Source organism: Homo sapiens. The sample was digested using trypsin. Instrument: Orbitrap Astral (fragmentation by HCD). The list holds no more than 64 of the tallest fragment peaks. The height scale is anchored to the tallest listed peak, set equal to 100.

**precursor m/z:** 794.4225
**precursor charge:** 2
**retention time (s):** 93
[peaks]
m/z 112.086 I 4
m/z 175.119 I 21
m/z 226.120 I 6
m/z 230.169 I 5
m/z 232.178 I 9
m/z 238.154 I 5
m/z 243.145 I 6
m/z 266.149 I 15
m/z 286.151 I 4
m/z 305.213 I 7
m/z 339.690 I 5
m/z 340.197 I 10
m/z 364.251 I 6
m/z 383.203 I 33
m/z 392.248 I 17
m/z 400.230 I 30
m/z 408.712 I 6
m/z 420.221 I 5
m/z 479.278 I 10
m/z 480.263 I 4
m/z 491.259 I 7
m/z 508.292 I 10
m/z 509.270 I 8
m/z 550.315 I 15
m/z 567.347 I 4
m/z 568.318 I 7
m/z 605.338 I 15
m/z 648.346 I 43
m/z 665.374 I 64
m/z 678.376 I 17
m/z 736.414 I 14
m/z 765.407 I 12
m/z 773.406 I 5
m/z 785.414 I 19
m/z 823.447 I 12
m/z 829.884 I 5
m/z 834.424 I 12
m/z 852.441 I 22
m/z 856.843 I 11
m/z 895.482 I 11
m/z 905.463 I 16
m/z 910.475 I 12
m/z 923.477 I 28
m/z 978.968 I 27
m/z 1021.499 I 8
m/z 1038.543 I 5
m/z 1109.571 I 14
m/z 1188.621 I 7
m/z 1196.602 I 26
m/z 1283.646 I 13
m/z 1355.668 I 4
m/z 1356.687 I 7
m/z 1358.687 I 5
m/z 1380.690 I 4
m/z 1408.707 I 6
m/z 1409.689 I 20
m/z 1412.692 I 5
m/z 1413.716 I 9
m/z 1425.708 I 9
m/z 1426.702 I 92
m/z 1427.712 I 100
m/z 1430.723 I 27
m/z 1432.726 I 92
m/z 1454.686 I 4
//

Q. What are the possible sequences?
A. [+304.2071]-SSAQSSAPPAPGAR, probability 0.99

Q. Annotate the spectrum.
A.
- 112.086: immonium R-NH3
- 175.119: y1
- 226.120: internal-APG
- 266.149: internal-APP
- 286.151: y3-NH3
- 305.213: whole tag
- 364.251: a1
- 383.203: y4-NH3
- 392.248: b1
- 400.230: y4
- 420.221: internal-PPAPG
- 479.278: b2
- 491.259: internal-PPAPGA
- 550.315: b3
- 568.318: y6
- 648.346: y7-NH3
- 665.374: y7
- 678.376: b4
- 736.414: y8
- 765.407: b5
- 785.414: p-H2O++
- 823.447: y9
- 834.424: b6-H2O
- 852.441: b6
- 895.482: a7
- 905.463: b7-H2O
- 910.475: y10
- 923.477: b7
- 1021.499: y11-NH3
- 1038.543: y11
- 1109.571: y12
- 1188.621: b10
- 1196.602: y13
- 1413.716: b13

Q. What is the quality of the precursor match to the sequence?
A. Calc. m/z 794.4241, error -2.1 ppm.

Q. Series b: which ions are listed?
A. b1, b2, b3, b4, b5, b6, b7, b10 and b13.